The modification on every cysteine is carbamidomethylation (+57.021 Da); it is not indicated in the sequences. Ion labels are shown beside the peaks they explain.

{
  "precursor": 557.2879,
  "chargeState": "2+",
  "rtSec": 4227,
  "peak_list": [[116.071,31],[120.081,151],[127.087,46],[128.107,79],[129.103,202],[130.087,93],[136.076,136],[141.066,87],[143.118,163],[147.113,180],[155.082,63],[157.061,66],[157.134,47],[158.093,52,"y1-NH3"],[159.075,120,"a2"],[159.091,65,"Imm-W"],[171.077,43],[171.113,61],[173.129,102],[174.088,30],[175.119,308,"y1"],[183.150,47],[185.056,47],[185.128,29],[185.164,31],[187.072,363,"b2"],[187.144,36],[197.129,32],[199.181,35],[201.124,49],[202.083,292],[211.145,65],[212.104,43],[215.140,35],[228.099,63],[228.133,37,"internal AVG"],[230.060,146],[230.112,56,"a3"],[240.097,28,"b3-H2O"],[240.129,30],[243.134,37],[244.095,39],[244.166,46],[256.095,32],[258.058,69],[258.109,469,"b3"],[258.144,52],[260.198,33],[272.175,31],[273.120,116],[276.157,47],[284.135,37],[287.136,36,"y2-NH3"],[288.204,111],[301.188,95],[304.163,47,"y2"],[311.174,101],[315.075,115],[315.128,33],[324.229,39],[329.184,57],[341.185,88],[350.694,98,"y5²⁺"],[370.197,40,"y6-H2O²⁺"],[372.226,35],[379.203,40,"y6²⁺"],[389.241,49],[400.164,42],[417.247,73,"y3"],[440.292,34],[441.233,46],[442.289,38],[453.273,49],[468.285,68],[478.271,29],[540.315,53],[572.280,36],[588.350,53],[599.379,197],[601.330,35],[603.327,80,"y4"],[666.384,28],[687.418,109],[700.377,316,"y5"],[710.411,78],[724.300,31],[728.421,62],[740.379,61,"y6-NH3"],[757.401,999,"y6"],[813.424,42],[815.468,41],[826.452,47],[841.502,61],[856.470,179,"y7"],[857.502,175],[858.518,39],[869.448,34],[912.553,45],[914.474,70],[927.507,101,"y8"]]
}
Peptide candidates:
* AN[Deamidated]AVGPWIER: 98%
Theoretical neutral mass: 1112.5615 Da; Precursor mass error: -0.2 ppm; Matched intensity: 40%; Bond coverage: 8 of 9; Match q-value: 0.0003; Neutral mass: 1112.561 Da; Residues the ladder does not order: A1-N2

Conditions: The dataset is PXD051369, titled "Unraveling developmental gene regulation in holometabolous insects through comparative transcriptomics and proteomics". The sample originates from Bombyx mori. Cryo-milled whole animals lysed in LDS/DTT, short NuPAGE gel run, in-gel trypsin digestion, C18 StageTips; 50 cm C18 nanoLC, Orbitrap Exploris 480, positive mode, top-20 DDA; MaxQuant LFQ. Conditions of this sample: material: whole animal; time: pupa, day 3 post-pupation; stage: pupa. Cleaved with trypsin. Instrument = Orbitrap Exploris 480; fragmentation = HCD.